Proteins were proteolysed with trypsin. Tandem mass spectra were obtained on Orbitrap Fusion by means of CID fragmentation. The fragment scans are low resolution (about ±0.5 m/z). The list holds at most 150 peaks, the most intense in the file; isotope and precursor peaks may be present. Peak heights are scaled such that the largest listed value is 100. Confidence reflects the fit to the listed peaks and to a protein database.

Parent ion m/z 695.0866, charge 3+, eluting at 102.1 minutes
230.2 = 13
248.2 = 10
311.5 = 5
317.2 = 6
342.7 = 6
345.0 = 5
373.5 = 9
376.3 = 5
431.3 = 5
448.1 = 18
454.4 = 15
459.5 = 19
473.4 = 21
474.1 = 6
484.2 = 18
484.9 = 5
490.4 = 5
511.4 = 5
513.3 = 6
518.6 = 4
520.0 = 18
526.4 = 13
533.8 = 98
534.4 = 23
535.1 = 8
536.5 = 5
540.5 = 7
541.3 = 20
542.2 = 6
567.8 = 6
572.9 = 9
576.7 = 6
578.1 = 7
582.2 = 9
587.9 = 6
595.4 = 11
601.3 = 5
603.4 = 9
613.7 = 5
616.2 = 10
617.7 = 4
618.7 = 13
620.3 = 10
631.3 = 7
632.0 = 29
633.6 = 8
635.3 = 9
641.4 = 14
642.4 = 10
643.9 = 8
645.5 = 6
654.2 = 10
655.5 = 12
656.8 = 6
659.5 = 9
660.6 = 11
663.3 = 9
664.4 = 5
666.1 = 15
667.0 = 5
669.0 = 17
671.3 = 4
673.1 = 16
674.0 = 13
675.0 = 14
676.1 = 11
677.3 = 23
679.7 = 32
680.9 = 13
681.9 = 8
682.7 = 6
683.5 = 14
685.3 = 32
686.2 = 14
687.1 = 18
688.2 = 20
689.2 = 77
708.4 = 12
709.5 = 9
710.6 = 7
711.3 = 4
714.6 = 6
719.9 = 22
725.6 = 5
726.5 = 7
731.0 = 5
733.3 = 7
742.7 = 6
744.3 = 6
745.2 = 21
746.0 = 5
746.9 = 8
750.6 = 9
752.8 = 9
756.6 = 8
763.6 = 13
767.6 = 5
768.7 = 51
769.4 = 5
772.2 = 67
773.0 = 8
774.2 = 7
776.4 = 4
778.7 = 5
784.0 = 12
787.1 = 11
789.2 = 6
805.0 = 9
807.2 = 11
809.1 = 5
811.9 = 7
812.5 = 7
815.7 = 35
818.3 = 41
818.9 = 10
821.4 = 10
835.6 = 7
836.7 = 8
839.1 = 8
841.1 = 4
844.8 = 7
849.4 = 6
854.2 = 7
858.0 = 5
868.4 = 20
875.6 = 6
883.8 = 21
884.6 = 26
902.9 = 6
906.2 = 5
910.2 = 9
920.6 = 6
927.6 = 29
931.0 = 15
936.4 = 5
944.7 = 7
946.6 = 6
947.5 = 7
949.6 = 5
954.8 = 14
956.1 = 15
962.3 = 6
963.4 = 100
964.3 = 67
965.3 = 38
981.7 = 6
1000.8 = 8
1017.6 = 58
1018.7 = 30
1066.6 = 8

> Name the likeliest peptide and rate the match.
1. [+229.1629]-SHSPAK[+229.1629]PVLIFVSSR [99%]

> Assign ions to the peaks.
mz,ion
448.1,y4
595.4,y5
708.4,y6
821.4,y7
920.6,y8
1017.6,y9
772.2,y12 2+
815.7,y13 2+
317.2,b1
454.4,b2
541.3,b3
1066.6,b6
533.8,b6 2+
632.0,b8 2+
745.2,b10 2+
818.3,b11 2+
620.3,b4-H2O
513.3,a3
688.2,y10 2+ or b9 2+
689.2,prec-H2O 3+
542.2,b3 isotope
1018.7,y9 isotope

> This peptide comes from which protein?
Activating signal cointegrator 1 complex subunit 3 (ASCC3, Q8N3C0), residues 1551 to 1565.